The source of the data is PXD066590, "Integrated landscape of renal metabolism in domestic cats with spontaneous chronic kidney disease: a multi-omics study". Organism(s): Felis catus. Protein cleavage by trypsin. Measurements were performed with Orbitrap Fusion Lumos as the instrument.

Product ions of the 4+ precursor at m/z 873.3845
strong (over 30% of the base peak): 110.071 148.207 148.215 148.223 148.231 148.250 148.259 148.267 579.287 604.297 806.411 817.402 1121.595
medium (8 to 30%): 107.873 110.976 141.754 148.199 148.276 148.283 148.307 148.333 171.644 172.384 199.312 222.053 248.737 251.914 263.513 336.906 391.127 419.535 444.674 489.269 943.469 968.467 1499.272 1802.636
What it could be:
1. (tmt)-C(cam)VDVNEC(cam)ETGVHQC(cam)GEGQVC(cam)HNLPGSYR: 60%
Observed mass: 3489.509 Da
Fragment assignments: {"imm(H)": 110.07, "int. C(cam)ET": 391.13, "b2": 489.27, "y5": 579.29, "b3": 604.30, "y7": 806.41, "b5": 817.40, "y8": 943.47}